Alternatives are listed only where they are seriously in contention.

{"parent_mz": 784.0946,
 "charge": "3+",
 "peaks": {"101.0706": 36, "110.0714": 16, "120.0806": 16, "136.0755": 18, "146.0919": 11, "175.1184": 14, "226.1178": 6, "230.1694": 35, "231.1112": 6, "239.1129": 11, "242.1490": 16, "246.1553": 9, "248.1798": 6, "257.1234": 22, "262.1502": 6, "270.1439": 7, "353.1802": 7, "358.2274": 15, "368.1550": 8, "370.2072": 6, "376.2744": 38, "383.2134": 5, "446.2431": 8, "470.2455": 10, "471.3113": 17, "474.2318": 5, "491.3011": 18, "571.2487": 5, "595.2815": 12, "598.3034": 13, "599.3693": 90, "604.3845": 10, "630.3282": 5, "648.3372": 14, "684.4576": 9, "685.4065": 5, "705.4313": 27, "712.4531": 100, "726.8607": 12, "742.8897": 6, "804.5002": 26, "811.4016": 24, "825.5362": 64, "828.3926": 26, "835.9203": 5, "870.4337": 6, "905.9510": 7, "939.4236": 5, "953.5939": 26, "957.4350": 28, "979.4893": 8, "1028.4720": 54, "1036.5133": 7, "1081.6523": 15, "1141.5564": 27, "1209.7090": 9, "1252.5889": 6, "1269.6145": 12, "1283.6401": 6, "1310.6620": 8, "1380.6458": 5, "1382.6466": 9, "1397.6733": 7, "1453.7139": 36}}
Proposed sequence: (+229.16)-QIQILQQQLAETEQSHAR
Conf.: almost certain, 99%
PTMs: a TMT 6/10/11-plex tag on the N-terminus | Elemental formula: C97[13C]4H169N30[15N]O33 | Bond coverage: 16 of 17 | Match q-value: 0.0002 | Organism: Nematostella vectensis | Order taken from the database: T12-E13
Fragment ions: imm Q 101.0706 | imm H 110.0714 | y1 175.1184 | tag ion 230.1694 | internal IQ 242.1490 | y2 246.1553 | internal QQ 257.1234 | b1 358.2274 | internal LQQ 370.2072 | y3 383.2134 | y4 470.2455 | b2 471.3113 | y5 598.3034 | b3 599.3693 | a4 684.4576 | b4 712.4531 | y14-NH3++ 811.4016 | b5 825.5362 | y7 828.3926 | y8-H2O 939.4236 | b6 953.5939 | y8 957.4350 | y9 1028.4720 | b7 1081.6523 | y10 1141.5564 | b8 1209.7090 | y11-NH3 1252.5889 | y11 1269.6145 | y12-NH3 1380.6458 | y12 1397.6733

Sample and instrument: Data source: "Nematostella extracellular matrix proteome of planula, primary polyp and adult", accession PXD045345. The specimen is from Nematostella vectensis. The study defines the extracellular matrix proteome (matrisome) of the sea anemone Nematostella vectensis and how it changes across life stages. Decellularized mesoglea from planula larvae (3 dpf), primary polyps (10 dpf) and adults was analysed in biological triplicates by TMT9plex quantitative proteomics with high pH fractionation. The protease used was trypsin. The mass spectrometer was Q Exactive.